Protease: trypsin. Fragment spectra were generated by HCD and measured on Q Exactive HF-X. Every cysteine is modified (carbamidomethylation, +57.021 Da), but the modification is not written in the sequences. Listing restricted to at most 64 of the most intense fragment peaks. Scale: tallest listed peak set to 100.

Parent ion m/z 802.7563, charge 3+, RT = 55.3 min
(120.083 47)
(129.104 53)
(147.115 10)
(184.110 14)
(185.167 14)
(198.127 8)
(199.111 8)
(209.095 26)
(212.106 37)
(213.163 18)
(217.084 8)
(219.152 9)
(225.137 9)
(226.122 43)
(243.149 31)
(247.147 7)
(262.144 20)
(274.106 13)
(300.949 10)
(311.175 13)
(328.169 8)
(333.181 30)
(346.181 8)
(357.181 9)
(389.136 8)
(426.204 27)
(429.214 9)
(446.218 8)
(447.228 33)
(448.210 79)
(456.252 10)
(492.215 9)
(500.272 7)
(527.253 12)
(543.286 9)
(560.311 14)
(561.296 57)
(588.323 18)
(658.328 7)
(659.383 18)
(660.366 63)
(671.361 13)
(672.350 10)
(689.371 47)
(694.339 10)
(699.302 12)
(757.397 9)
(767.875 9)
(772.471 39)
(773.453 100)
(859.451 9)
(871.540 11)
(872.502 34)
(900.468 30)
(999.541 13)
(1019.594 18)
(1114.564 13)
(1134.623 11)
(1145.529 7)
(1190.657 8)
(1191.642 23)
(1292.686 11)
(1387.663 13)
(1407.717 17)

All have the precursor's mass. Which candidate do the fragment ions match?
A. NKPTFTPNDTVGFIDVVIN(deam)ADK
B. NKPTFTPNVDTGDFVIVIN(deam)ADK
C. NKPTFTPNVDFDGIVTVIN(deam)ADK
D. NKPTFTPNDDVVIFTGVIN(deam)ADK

NKPTFTPNVDTGDFVIVIN(deam)ADK, option B.

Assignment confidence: probable, 90%
Ions assigned:
m/z 120.083: imm. F
m/z 129.104: y1-H2O
m/z 147.115: y1
m/z 184.110: PN-CO internal
m/z 185.167: VI-CO internal
m/z 199.111: PT internal
m/z 212.106: PN internal
m/z 213.163: VI internal
m/z 217.084: DT internal
m/z 219.152: FV-CO internal
m/z 225.137: b2-H2O
m/z 226.122: b2-NH3
m/z 243.149: b2
m/z 247.147: FV internal
m/z 262.144: y2
m/z 274.106: DTG internal
m/z 311.175: PNV internal
m/z 328.169: PTF-H2O internal
m/z 333.181: y3
m/z 346.181: PTF internal
m/z 389.136: DTGD internal
m/z 426.204: PNVD internal
m/z 447.228: PTFT internal
m/z 448.210: y4
m/z 500.272: b9^2+
m/z 527.253: PNVDT internal
m/z 543.286: y5-H2O
m/z 561.296: y5
m/z 588.323: b5
m/z 658.328: PTFTPN internal
m/z 660.366: y6
m/z 671.361: b6-H2O
m/z 672.350: b6-NH3
m/z 689.371: b6
m/z 694.339: b13^2+
m/z 767.875: b14^2+
m/z 773.453: y7
m/z 859.451: y16^2+
m/z 900.468: b8
m/z 999.541: b9
m/z 1019.594: y9
m/z 1114.564: b10
m/z 1134.623: y10
m/z 1191.642: y11
m/z 1292.686: y12
m/z 1387.663: b13
m/z 1407.717: y13